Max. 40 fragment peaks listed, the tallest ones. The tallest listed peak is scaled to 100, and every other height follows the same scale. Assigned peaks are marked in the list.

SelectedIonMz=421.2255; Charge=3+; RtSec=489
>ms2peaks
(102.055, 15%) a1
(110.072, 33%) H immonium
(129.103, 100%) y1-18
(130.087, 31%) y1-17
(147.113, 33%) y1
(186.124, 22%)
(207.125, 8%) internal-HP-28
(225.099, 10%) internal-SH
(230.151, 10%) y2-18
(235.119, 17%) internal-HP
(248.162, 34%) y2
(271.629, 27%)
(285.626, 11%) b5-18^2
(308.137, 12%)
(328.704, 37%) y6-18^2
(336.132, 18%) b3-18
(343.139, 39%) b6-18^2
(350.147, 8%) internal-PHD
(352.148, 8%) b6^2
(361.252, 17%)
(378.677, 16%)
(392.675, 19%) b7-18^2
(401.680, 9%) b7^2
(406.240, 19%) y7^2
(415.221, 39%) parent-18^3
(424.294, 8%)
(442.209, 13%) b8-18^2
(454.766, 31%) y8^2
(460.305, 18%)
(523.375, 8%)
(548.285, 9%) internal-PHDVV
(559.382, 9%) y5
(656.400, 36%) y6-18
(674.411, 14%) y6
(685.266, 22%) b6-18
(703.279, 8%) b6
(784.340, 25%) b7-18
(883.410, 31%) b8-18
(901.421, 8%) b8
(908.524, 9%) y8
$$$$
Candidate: ESHPHDVVITK
Posterior probability: 0.99
Other contenders: none
Modified residues: none
Chemical formula: C55H88N16O18
Calculated monoisotopic mass: 1260.6463 Da
Precursor mass error: +6.7 ppm
Share of listed intensity explained: 85%
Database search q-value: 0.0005
Precursor neutral mass: 1260.655 Da
Order not fixed by the main ion series: E1-H3

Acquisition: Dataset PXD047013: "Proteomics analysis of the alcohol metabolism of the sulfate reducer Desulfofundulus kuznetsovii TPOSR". Sample origin: Desulfofundulus sp. TPOSR. Sample details: strain: TPOSR (DSM 110707); genome: GCF_011393055.1; material: cells; treatment: methanol (20 mM) as electron donor; time: mid-exponential phase. The peptides come from proteins digested with trypsin. Spectra were recorded on Orbitrap Exploris 480 using HCD fragmentation.